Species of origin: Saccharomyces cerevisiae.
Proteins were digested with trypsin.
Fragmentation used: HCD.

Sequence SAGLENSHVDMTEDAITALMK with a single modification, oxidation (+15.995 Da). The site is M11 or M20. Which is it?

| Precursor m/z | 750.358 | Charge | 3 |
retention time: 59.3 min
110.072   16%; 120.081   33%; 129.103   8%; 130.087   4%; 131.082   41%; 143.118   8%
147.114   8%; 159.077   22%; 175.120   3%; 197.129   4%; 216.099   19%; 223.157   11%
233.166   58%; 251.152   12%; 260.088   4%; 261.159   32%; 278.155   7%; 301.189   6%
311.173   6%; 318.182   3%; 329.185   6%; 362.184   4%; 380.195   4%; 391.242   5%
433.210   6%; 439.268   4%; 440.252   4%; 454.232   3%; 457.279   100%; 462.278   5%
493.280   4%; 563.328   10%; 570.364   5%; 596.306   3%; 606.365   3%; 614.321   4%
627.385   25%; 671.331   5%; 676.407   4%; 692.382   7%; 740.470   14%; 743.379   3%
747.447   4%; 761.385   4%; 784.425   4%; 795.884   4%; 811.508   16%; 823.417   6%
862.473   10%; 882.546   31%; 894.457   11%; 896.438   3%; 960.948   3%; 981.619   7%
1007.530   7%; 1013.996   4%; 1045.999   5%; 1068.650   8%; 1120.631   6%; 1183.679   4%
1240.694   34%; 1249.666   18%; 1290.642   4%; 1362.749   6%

The fragment evidence, y2 at 278.155, y5 at 563.328 and y8 at 862.473, agrees with M11 but not with M20. It sits on M11: SAGLENSHVDM[Oxidation]TEDAITALMK.

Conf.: very high, 99%
Fragment annotation: H immonium at 110.072, y1-H2O at 129.103, y1-NH3 at 130.087, a2 at 131.082, y1 at 147.114, b2 at 159.077, b3 at 216.099, y2 at 278.155, a4 at 301.189, b4-H2O at 311.173, b4 at 329.185, y3 at 391.242, y4 at 462.278, y5 at 563.328, y6 at 676.407, y7 at 747.447, y14^2 at 795.884, y8 at 862.473, y17^2 at 960.948, y19-CH4SO^2 at 1013.996, y19^2 at 1045.999